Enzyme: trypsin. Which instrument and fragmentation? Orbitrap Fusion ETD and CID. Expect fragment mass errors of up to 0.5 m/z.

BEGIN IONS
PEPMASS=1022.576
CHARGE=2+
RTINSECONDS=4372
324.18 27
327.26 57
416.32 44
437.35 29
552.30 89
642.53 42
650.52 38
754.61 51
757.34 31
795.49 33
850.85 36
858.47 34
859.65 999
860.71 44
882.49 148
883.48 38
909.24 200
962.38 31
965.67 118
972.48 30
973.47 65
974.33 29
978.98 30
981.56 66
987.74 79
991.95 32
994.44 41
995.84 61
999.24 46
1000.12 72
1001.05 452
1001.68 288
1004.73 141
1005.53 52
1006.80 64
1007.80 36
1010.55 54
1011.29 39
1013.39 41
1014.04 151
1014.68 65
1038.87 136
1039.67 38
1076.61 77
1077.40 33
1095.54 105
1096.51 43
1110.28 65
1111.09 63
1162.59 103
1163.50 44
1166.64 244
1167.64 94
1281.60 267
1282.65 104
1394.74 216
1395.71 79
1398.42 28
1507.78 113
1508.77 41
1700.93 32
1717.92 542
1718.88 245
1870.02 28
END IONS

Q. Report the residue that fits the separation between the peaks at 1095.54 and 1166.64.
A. Here the gap is 71.10, a match for alanine (A) with its residue mass of 71.04.

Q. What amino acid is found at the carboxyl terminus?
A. R = arginine.

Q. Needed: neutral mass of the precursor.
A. Neutral mass = 2 × (m/z − 1.00728) = 2043.137 Da.

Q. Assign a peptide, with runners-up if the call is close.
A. [Carbamyl]-AIVPILLDANVSTYDKIR (90%)

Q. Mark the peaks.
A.
  327.26 b3
  416.32 y3
  650.52 b6
  754.61 y13^2+
  795.49 y6
  859.65 y15^2+
  882.49 y7
  883.48 y7 isotope
  909.24 y16^2+
  965.67 y17^2+
  981.56 y8
  1095.54 y9
  1096.51 y9 isotope
  1162.59 b11
  1163.50 b11 isotope
  1166.64 y10
  1167.64 y10 isotope
  1281.60 y11
  1282.65 y11 isotope
  1394.74 y12
  1395.71 y12 isotope
  1507.78 y13
  1508.77 y13 isotope
  1700.93 y15-17
  1717.92 y15
  1718.88 y15 isotope
  1870.02 b17

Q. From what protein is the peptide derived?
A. Syntaxin-binding protein 1 (Stxbp1, O08599), residues 389 to 406.

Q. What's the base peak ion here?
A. That peak, m/z 859.65, is y15^2+: the last 15 residues (PILLDANVSTYDKIR), charge 2+.

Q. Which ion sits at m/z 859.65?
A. m/z 859.65: y15^2+, the last 15 residues (PILLDANVSTYDKIR), charge 2+.